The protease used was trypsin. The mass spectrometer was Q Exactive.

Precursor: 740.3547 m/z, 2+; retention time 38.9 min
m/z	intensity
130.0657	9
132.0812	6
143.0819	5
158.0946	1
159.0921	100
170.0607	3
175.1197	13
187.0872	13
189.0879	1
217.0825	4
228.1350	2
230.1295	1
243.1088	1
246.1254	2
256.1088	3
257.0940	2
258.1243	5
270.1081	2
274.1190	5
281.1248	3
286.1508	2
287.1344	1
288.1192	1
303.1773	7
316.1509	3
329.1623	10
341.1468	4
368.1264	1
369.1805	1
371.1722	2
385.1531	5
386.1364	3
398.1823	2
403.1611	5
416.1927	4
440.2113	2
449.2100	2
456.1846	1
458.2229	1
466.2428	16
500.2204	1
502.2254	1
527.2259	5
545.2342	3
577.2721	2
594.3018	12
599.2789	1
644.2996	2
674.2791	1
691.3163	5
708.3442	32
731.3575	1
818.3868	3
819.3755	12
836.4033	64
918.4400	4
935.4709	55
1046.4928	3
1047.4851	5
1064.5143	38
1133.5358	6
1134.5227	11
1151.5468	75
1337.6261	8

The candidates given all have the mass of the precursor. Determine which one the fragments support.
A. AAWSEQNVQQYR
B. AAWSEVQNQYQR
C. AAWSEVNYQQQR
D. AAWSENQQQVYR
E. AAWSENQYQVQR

B, i.e. AAWSEVQNQYQR. Matches (b and y ions) = 11 for A, 15 for B, 12 for C, 9 for D and 10 for E.

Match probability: 99%
Peak annotations:
ion	m/z
y1	175.1197
y2	303.1773
y3	466.2428
y4	594.3018
y5	708.3442
y6	836.4033
y7	935.4709
y8	1064.5143
y9	1151.5468
y10	1337.6261
b2	143.0819
b3	329.1623
b4	416.1927
b5	545.2342
b6	644.2996
y1-NH3	158.0946
y2-NH3	286.1508
y3-NH3	449.2100
y4-NH3	577.2721
y5-NH3	691.3163
y6-NH3	819.3755
y7-NH3	918.4400
y8-H2O	1046.4928
y8-NH3	1047.4851
y9-H2O	1133.5358
y9-NH3	1134.5227
b4-H2O	398.1823
b5-H2O	527.2259
int SE-CO	189.0879
int SE	217.0825
int VQ	228.1350
int AW-CO	230.1295
int QN	243.1088
int WS-CO	246.1254
int WS-H2O	256.1088
int AW	258.1243
int WS	274.1190
int SEV	316.1509
int WSE-H2O	385.1531
int WSE	403.1611
imm(W)	159.0921